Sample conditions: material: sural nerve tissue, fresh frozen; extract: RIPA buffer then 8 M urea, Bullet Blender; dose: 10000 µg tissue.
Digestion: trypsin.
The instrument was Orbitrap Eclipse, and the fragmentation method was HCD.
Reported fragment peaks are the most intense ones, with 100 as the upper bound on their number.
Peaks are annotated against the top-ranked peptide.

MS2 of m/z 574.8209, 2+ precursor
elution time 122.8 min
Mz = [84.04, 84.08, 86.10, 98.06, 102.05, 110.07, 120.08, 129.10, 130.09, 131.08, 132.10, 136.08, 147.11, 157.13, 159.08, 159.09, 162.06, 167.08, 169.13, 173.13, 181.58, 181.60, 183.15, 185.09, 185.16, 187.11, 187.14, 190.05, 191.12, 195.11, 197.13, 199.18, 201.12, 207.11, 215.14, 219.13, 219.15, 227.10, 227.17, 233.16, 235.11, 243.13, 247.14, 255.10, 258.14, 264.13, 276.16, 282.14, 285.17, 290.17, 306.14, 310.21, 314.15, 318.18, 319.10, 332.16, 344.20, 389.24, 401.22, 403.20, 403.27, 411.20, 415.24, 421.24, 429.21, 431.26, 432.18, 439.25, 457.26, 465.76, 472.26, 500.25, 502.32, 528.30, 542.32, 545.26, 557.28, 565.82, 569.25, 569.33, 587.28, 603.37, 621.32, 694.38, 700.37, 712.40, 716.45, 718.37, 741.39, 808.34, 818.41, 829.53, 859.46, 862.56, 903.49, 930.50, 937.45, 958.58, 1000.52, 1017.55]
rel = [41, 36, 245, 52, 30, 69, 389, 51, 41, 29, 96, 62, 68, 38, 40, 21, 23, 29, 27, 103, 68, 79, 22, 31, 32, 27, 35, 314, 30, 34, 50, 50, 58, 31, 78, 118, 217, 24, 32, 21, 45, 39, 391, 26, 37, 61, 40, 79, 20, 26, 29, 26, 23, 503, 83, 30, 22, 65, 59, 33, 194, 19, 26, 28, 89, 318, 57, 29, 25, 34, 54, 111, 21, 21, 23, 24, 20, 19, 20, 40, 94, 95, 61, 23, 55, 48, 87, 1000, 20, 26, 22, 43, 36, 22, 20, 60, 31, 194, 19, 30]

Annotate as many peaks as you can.
- immonium L/I, 86.10
- immonium F, 120.08
- int(AS-CO), 131.08
- y1, 132.10
- int(AS), 159.08
- int(PS-H2O), 167.08
- int(PS), 185.09
- int(PP), 195.11
- y2-H2O, 201.12
- int(SF-CO), 207.11
- y2, 219.13
- a2, 219.15
- int(SF), 235.11
- b2, 247.14
- int(PPS-H2O), 264.13
- int(PPS), 282.14
- y3, 290.17
- int(SFA), 306.14
- int(PSF-H2O), 314.15
- b3, 318.18
- int(PSF), 332.16
- int(PSFA), 403.20
- a4, 403.27
- int(PPSF), 429.21
- b4, 431.26
- int(PPSFA), 500.25
- prec-H2O++, 565.82
- int(PPSFAS), 587.28
- y6, 621.32
- y7-H2O, 700.37
- b7, 712.40
- y7, 718.37
- b8, 859.46
- b9, 930.50
- b10, 1017.55

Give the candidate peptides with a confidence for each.
1. VFAIPPSFASI [0.99]